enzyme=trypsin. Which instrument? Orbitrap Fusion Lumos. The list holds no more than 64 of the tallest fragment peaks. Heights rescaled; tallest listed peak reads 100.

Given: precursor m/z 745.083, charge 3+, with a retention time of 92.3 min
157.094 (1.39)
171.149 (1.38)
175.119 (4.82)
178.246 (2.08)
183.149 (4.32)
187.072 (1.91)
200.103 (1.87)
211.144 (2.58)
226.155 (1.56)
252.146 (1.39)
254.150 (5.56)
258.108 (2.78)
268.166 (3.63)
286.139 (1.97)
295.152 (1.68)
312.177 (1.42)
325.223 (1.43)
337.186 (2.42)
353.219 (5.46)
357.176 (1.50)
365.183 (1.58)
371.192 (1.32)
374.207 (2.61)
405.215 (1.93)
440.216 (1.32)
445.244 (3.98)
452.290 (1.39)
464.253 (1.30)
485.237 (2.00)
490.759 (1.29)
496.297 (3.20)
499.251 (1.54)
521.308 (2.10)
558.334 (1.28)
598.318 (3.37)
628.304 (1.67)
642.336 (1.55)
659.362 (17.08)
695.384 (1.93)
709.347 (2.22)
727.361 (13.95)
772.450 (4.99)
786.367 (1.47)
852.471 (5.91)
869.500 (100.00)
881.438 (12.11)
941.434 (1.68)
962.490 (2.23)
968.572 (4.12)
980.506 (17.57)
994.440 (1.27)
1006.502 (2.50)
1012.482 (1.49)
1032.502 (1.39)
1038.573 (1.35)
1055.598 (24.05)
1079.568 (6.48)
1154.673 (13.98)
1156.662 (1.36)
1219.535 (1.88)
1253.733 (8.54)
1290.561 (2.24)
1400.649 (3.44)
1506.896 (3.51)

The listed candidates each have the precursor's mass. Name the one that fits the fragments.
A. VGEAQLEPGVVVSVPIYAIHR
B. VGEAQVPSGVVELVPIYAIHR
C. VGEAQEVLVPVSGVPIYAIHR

A
A count of matched b and y ions gives 20 for A, 11 for B and 11 for C.

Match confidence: 99%
Assigned peaks: 869.500 -> y7 | 1055.598 -> y9 | 980.506 -> b10 | 659.362 -> y5 | 1154.673 -> y10 | 727.361 -> b7 | 881.438 -> b9 | 1253.733 -> y11 | 1079.568 -> b11 | 852.471 -> y7-17 | 254.150 -> PGV internal | 353.219 -> PGVV internal | 772.450 -> y6 | 175.119 -> y1 | 183.149 -> PI-28 internal | 968.572 -> y8 | 445.244 -> PIYA internal | 1506.896 -> y14 | 598.318 -> b6 | 496.297 -> y4 | 258.108 -> GEA internal | 374.207 -> PIY internal | 211.144 -> PI internal | 962.490 -> b10-18 | 709.347 -> b7-18 | 485.237 -> b5 | 286.139 -> b3 | 695.384 -> PIYAIH internal | 187.072 -> GE internal | 200.103 -> AQ internal | 295.152 -> y2-17 | 642.336 -> y5-17 | 357.176 -> b4 | 312.177 -> y2 | 157.094 -> b2 | 452.290 -> PGVVV internal | 1038.573 -> y9-17 | 371.192 -> QLE internal